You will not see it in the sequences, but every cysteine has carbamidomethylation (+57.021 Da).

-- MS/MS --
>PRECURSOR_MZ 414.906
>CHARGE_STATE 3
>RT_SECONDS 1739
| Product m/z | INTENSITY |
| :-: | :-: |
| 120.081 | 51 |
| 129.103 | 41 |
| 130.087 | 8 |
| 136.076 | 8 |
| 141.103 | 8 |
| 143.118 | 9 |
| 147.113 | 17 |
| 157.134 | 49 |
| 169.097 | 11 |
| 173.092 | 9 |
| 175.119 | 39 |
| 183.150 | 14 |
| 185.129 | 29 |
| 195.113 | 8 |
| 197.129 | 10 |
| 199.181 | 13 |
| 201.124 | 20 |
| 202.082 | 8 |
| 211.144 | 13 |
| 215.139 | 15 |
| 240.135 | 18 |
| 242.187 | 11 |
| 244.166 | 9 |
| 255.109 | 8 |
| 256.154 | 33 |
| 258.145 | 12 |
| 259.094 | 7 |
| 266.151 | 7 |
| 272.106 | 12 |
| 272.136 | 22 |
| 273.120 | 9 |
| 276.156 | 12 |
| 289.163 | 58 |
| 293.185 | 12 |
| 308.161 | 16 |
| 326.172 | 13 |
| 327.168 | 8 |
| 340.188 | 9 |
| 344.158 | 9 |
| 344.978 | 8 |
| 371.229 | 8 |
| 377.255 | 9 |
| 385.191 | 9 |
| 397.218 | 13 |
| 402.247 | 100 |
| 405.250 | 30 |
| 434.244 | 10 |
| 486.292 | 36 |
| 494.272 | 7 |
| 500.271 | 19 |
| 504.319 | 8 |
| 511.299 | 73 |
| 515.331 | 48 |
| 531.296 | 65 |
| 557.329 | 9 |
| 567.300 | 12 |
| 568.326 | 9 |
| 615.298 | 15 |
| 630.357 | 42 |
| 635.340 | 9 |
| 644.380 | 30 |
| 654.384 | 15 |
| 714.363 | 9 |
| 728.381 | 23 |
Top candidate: LKEEIDLLNR
Certainty: near certain, 99%
Modified residues: none; Elemental formula: C54H95N15O18; Explained intensity: 29%; Bond coverage: 8 of 9; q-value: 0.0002; Neutral mass: 1241.696 Da; Order not fixed by the main ion series: L1-K2
Peak assignments: {"y1": 175.119, "y2": 289.163, "y3": 402.247, "y4": 515.331, "y5": 630.357, "b2": 242.187, "b3": 371.229, "b4": 500.271, "b6": 728.381, "y2-17": 272.136}

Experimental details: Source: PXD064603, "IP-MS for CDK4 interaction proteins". Species of origin: Homo sapiens. Digestion was done with trypsin. The fragmentation method was HCD, and the measurements were made on Orbitrap Fusion Lumos.